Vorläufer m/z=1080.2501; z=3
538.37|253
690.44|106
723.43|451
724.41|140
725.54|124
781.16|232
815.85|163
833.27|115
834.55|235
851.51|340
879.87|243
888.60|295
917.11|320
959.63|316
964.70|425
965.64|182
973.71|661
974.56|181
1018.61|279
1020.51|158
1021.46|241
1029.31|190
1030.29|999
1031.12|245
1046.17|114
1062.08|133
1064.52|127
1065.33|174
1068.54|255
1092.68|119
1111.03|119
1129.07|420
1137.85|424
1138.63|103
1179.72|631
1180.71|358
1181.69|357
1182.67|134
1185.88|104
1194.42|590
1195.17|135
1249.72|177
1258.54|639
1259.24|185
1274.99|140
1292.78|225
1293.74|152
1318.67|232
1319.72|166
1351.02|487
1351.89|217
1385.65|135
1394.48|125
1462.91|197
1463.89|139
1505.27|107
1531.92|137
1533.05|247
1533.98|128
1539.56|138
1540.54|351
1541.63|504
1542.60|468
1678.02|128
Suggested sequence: (tmtpro)-SQGLSQLYHN(deam)QSQGLLSQLQGQSK(tmtpro)
Estimated confidence: 0.30
Not ruled out: (tmtpro)-SQGLSQLYHNQSQGLLSQLQGQSK(tmtpro) with an M+1 precursor (prob. 0.20); (tmtpro)-SQGLSQLYHNQ(deam)SQGLLSQLQGQSK(tmtpro) (prob. 0.20); (tmtpro)-SQGLSQLYHNQSQ(deam)GLLSQLQGQSK(tmtpro) (prob. 0.10)
Source protein: Eukaryotic translation initiation factor 4 gamma 2 (EIF4G2, P78344) | Residues: 432-455 | Observed mass: 3237.728 Da
Annotated peaks, taking the likeliest candidate:
* 538.37 = y2
* 723.43 = y4
* 851.51 = y5
* 964.70 = y6
* 1092.68 = y7
* 1179.72 = y8
* 1292.78 = y9
* 1462.91 = y11
* 1678.02 = y13
* 1111.03 = y17++
* 690.44 = b4
* 1018.61 = b7
* 1318.67 = b9
* 1137.85 = b18++
* 1194.42 = b19++
* 1258.54 = b20++
* 1351.02 = b22++
* 1129.07 = b18-H2O++
* 1185.88 = b19-H2O++
* 1249.72 = b20-H2O++
* 724.41 = y4 isotope
* 965.64 = y6 isotope
* 1180.71 = y8 isotope
* 1293.74 = y9 isotope
* 1319.72 = b9 isotope
* 1463.89 = y11 isotope

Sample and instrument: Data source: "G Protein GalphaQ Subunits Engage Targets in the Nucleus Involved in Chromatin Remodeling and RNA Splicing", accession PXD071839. Taxon: Homo sapiens. The sample: strain: HEK293A; material: cells; extract: streptavidin pulldown of biotinylated proteins; multiplexed conditions: Galphaq(Q209L)-TurboID, Galphaq(wild type)-TurboID, TurboID-CaaX control. Digestion of the proteins employed trypsin. These are CID spectra acquired on Orbitrap Fusion. Fragment tolerance: 0.5 m/z.